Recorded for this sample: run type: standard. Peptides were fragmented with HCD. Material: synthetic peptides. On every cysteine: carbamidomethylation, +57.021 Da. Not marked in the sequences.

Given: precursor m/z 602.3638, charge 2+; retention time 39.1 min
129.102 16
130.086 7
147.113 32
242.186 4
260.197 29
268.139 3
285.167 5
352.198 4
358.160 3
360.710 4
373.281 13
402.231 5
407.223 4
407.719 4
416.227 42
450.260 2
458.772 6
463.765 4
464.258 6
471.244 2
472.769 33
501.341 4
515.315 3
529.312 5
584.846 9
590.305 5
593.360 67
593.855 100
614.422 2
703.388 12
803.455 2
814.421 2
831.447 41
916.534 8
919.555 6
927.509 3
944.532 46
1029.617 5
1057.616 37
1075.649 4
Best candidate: QRFSALQLLK (confident, 99%)
Elemental formula: C55H94N16O14
Theoretical neutral mass: 1202.7135 Da
Share of listed intensity explained: 94%
Backbone bonds with an ion: 6 of 9
Neutral mass: 1202.713 Da
Peak annotations:
y_1-H2O+ 129.102
y_1-NH3+ 130.086
y_1+ 147.113
y_2-H2O+ 242.186
y_2+ 260.197
b_2-NH3+ 268.139
b_2+ 285.167
b_6++ 352.198
y_3+ 373.281
b_7-H2O++ 407.223
b_7-NH3++ 407.719
b_7++ 416.227
b_8-H2O++ 463.765
b_8-NH3++ 464.258
b_8++ 472.769
y_4+ 501.341
b_9++ 529.312
b_5+ 590.305
prec-H2O++ 593.360
prec-NH3++ 593.855
y_5+ 614.422
b_6+ 703.388
a_7+ 803.455
b_7-NH3+ 814.421
b_7+ 831.447
a_8+ 916.534
y_8+ 919.555
b_8-NH3+ 927.509
b_8+ 944.532
a_9+ 1029.617
b_9+ 1057.616